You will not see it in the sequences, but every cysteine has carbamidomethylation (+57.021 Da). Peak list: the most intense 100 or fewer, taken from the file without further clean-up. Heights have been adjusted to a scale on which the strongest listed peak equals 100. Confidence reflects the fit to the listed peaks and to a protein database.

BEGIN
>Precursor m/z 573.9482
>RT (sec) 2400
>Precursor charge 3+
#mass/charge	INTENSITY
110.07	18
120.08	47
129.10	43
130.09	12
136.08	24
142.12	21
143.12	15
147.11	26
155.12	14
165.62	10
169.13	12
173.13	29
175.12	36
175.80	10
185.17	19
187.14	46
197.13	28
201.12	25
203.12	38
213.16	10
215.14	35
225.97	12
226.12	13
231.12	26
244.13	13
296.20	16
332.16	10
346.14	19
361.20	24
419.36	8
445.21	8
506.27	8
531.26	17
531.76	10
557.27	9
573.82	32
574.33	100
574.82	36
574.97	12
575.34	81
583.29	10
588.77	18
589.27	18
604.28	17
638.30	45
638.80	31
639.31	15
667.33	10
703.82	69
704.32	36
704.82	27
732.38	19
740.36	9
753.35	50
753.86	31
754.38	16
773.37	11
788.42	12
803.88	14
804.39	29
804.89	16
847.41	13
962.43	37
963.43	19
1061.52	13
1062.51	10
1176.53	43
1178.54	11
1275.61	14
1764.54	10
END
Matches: {"LTVMVDVDDKNEWR": "99%"}
PTMs: none
Elemental formula: C74H118N20O25S
Calculated monoisotopic mass: 1718.8298 Da
Intensity explained: 53%
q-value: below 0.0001
Order taken from the database: N11-E12
Fragment assignments:
int TV-CO	173.13
y1+	175.12
a2+	187.14
b2-H2O+	197.13
int TV	201.12
int VM-CO	203.12
b2+	215.14
int VM	231.12
int DK	244.13
b3-H2O+	296.20
int TVM	332.16
int MVD	346.14
y2+	361.20
int VMVD	445.21
y8++	531.26
y8++ isotope	531.76
y9++	588.77
y9++ isotope	589.27
y4+	604.28
y10++	638.30
y10++ isotope	638.80
y10++ 2nd isotope	639.31
y11++	703.82
y11++ isotope	704.32
y11++ 2nd isotope	704.82
y5+	732.38
y12++	753.35
b13++	773.37
y13++	803.88
y6+	847.41
y7+	962.43
y7+ isotope	963.43
y9+	1176.53
y10+	1275.61

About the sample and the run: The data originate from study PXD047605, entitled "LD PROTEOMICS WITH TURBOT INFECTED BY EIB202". Biological source: Scophthalmus maximus. The sample: material: liver lipid droplets; time: 48 hours post-injection; treatment: PBS injection (control). Digestion was done with trypsin. The spectra come from Q Exactive HF, and fragmentation was by HCD.